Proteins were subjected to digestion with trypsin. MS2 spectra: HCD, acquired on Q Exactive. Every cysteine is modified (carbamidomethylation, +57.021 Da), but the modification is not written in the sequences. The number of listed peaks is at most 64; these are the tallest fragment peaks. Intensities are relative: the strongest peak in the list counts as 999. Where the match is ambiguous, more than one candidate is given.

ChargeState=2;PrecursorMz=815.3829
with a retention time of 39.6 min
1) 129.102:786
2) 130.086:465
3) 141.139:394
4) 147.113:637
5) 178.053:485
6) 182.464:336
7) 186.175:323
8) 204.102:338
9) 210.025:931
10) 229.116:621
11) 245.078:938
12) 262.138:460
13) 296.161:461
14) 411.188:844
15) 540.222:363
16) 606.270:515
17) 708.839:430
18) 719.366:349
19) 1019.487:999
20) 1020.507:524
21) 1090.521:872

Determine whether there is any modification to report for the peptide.
Yes. On the peptide: cyclisation to pyroglutamate on the N-terminus.

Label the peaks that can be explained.
y1 147.113 | y2 262.138 | y5 606.270 | y6 719.366 | y9 1019.487 | y10 1090.521 | b3 296.161 | b4 411.188 | b5 540.222 | y1-H2O 129.102 | y1-NH3 130.086 | internal LD 229.116 | internal DE 245.078

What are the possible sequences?
(pyro)-QALDEAGDKLSEQDK [99%]

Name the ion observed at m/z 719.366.
The m/z 719.366 peak is y6, meaning the last 6 residues (LSEQDK), charge 1+.

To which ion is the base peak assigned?
Identity of m/z 1019.487: y9 - the last 9 residues (GDKLSEQDK), charge 1+.